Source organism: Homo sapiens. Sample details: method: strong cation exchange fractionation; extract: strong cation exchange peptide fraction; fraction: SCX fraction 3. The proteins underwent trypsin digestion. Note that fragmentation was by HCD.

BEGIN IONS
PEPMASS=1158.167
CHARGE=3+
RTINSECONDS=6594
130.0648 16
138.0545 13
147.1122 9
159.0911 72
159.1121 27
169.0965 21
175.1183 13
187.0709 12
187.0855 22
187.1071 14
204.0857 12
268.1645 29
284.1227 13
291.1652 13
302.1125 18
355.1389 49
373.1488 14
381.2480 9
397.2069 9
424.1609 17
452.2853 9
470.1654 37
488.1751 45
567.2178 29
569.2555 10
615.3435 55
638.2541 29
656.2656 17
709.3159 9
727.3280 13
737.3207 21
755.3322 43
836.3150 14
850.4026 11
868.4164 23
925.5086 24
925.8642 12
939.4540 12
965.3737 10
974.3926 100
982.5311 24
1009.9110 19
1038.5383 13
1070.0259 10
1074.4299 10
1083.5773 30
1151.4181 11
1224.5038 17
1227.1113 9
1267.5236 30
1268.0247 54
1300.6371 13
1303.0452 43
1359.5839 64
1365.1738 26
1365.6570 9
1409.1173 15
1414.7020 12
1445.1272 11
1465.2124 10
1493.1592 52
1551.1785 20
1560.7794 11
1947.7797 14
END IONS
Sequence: EGWDPAVLASEGLEAPPSEKEEGEEGEEEC(+57.02)GR, good, 90%
PTMs: carbamidomethylation on C30
Formula: C144H218N38O60S
Theoretical neutral mass: 3471.4896 Da
From protein: Nestin (NES, P48681)
Residues: 1330-1361
Residues the ladder does not order: E1-G2, P5-A6, S10-L13, P17-E22, G23-E25, G26-G31
Marked peaks:
159.09: imm(W)
169.10: int PA
175.12: y1
187.07: b2
268.16: int PAV
284.12: int DPA
302.11: int WD
355.14: b3-18
373.15: b3
381.25: int PAVL
452.29: int PAVLA
470.17: b4-18
488.18: b4
567.22: b5-18
638.25: b6-18
656.27: b6
737.32: b7-18
755.33: b7
836.32: y7
850.40: b8-18
868.42: b8
925.86: y16^2
939.45: b9
974.39: y17^2
1009.91: y18^2
1074.43: y19^2
1151.42: y10
1267.52: y23^2
1268.02: y23^2 isotope
1303.05: y24^2
1359.58: y25^2
1409.12: y26^2
1493.16: y28^2
1947.78: y17